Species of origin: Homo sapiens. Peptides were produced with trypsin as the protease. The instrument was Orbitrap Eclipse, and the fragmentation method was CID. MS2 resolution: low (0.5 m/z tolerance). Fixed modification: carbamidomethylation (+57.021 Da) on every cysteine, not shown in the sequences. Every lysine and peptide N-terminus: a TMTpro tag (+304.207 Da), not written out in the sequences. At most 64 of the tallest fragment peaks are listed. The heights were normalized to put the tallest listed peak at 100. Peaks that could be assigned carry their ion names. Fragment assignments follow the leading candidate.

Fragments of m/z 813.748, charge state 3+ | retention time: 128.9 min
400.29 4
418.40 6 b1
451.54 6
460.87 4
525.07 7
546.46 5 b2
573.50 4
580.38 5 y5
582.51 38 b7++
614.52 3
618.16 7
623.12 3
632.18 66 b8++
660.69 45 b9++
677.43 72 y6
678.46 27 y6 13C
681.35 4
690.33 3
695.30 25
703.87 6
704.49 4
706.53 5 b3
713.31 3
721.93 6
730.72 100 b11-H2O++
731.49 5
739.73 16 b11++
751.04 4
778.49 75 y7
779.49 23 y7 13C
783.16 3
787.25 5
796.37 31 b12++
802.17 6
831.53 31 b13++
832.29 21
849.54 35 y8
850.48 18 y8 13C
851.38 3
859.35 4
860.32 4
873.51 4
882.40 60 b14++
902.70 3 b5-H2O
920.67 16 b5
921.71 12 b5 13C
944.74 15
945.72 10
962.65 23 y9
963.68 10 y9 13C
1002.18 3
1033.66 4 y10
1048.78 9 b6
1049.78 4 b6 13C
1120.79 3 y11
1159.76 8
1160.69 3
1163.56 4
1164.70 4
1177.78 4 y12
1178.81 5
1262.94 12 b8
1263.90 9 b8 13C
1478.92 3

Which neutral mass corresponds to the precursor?
2438.222 Da, which is the difference m/z − 1.00728 multiplied by 3.

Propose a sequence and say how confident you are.
IQCTLQDVGSALATPCSSAR - 99%

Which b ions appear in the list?
b1, b2, b3, b5, b6, b7, b8, b9, b11, b12, b13 and b14.